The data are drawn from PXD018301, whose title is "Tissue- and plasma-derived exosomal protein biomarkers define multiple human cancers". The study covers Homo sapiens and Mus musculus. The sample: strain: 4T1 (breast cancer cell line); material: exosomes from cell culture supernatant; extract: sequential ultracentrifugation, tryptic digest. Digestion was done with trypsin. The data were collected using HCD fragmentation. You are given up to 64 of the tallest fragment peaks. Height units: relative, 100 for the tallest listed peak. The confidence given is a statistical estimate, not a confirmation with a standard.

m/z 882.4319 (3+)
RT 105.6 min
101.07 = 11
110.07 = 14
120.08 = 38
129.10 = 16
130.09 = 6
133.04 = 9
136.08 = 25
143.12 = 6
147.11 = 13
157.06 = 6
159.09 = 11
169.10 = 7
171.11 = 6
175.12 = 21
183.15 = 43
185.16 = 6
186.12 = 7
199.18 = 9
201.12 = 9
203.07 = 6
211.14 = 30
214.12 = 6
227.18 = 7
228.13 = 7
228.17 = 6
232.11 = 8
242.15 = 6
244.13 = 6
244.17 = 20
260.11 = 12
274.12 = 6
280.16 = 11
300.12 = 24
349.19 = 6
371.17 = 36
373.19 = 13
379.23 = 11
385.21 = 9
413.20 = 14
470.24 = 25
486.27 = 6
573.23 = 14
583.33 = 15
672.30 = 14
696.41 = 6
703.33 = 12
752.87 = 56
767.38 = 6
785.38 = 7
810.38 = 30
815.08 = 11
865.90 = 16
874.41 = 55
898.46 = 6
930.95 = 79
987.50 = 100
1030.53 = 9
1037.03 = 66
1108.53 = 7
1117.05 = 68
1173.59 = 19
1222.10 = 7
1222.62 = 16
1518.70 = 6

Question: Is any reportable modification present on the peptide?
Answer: Yes. Present: carbamidomethylation on C5 and carbamidomethylation on C19.

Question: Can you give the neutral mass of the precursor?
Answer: Multiplying (m/z − 1.00728) by 3 gives a neutral mass of 2644.274 Da.

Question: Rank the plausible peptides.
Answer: SDPLC(cam)VLLQDVGGAWAELC(cam)RTER - 0.99

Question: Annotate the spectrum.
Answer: y(1)+ 175.12; y(12)++ 703.33; y(13)++ 752.87; y(14)++ 810.38; y(15)++ 874.41; y(16)++ 930.95; y(17)++ 987.50; y(18)++ 1037.03; y(19)++ 1117.05; y(20)++ 1173.59; y(21)+++ 815.08; b(2)+ 203.07; b(3)+ 300.12; b(4)+ 413.20; b(5)+ 573.23; b(6)+ 672.30; b(7)+ 785.38; b(8)+ 898.46; y(15)-NH3++ 865.90; y(19)-NH3++ 1108.53; b(7)-H2O+ 767.38; b(11)-H2O+ 1222.62; a(4)+ 385.21; int. PL-CO 183.15; int. LL-CO 199.18; int. PL 211.14; int. VGG 214.12; int. LL 227.18; int. C(cam)V-CO 232.11; int. LQ 242.15; int. C(cam)V 260.11; int. LC(cam) 274.12; int. PLC(cam) 371.17; int. LC(cam)V 373.19; int. PLC(cam)V 470.24; int. PLC(cam)VL 583.33; int. PLC(cam)VLL 696.41; immonium Q 101.07; immonium C(cam) 133.04; immonium W 159.09